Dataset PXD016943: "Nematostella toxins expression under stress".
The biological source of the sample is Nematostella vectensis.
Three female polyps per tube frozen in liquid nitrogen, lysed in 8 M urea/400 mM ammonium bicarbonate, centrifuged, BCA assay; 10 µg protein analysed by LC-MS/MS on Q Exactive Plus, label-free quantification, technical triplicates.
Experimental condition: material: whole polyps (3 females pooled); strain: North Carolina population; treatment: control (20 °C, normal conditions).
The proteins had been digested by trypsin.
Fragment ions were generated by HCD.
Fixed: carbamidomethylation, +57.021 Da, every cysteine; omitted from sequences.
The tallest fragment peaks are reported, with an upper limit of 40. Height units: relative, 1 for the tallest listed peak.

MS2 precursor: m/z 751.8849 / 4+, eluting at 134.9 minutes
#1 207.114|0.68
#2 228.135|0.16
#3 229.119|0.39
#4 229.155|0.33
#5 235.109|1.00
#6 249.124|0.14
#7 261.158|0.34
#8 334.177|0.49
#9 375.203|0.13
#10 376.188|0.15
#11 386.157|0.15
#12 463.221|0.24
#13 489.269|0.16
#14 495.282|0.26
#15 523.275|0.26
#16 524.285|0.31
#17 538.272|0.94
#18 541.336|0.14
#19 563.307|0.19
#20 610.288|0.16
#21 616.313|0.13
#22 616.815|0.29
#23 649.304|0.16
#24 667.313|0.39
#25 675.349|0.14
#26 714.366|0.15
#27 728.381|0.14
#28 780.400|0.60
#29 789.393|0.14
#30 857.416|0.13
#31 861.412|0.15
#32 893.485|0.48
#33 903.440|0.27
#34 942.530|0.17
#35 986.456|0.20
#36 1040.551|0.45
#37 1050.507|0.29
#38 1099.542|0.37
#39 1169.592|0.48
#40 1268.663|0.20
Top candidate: RGEQLTGDEIKEVLAWEFNNWDLNK (prob. 90%)
PTMs: none; Chemical formula: C134H202N36O43; Theoretical neutral mass: 3003.4726 Da; Precursor error: +12.6 ppm; Protein: Kazal-like domain-containing protein (NEMVEDRAFT_v1g215469, A7SPL6); Organism: Nematostella vectensis; Observed mass: 3003.510 Da; Order not fixed by the main ion series: R1-D8, K11-V13, L14-E17, D22-L23, N24-K25
Annotation:
- y2, 261.158
- y4, 489.269
- y5, 675.349
- b13++, 728.381
- y6, 789.393
- b8, 857.416
- y7, 903.440
- b9, 986.456
- y8, 1050.507
- b10, 1099.542